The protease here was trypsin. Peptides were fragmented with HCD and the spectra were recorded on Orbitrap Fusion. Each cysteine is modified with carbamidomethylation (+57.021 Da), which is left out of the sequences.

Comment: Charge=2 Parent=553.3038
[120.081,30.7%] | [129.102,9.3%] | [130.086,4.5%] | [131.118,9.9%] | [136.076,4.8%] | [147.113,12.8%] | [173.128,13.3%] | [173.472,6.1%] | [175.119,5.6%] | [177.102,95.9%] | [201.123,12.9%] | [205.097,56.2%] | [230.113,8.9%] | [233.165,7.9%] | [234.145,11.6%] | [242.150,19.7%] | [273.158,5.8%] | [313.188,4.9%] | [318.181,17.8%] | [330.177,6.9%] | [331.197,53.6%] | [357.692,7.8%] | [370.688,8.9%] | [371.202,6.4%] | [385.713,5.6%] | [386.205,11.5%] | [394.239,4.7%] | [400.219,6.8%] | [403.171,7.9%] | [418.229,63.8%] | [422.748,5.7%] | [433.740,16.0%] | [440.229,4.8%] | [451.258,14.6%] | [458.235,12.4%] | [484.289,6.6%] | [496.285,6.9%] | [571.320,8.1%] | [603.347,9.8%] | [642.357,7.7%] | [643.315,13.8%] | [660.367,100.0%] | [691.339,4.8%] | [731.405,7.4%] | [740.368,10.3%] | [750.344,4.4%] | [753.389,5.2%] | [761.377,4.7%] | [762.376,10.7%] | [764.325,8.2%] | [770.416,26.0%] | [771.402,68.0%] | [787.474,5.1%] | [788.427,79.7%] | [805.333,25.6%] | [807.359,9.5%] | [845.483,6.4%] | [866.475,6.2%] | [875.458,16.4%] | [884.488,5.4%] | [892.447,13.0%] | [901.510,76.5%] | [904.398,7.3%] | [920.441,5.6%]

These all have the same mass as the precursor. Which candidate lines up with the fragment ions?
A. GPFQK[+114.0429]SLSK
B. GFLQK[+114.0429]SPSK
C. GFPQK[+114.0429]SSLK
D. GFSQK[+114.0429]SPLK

GFLQK[+114.0429]SPSK, candidate B. Looking at matched b and y ions, we get 2 for A, 10 for B, 4 for C and 4 for D.

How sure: 99%
Fragment annotation: 147.113 (y1+) | 234.145 (y2+) | 331.197 (y3+) | 418.229 (y4+) | 660.367 (y5+) | 788.427 (y6+) | 901.510 (y7+) | 451.258 (y7++) | 205.097 (b2+) | 318.181 (b3+) | 129.102 (y1-H2O+) | 130.086 (y1-NH3+) | 313.188 (y3-H2O+) | 400.219 (y4-H2O+) | 642.357 (y5-H2O+) | 770.416 (y6-H2O+) | 771.402 (y6-NH3+) | 385.713 (y6-H2O++) | 386.205 (y6-NH3++) | 884.488 (y7-NH3+) | 177.102 (a2+) | 242.150 (int LQ) | 330.177 (int K[+114.0429]S) | 371.202 (int QK[+114.0429]) | 458.235 (int QK[+114.0429]S) | 484.289 (int LQK[+114.0429]) | 571.320 (int LQK[+114.0429]S) | 120.081 (immonium F)